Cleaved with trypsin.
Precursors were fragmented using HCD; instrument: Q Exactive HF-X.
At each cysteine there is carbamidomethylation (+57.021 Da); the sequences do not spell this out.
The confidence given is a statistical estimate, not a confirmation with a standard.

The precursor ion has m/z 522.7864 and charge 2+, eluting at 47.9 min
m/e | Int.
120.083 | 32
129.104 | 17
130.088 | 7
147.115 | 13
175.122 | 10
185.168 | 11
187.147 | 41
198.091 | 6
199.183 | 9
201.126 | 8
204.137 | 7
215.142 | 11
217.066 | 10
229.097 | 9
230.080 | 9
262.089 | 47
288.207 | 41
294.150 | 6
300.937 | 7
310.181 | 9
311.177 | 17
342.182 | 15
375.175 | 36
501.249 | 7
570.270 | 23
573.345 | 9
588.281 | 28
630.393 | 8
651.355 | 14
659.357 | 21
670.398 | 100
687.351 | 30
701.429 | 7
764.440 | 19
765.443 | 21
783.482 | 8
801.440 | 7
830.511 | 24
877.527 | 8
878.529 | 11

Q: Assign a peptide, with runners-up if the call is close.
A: M[Oxidation]NLPGLDLR
Assignment confidence: 0.99

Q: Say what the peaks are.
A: y6 (670.40); b2 (262.09); y2 (288.21); b3 (375.18); b3-64 (311.18); y1 (175.12); y5 (573.35); y7 (783.48); b2-64 (198.09)

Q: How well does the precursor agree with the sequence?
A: The theoretical value, m/z 522.7790, yields a relative error of +14.2 ppm.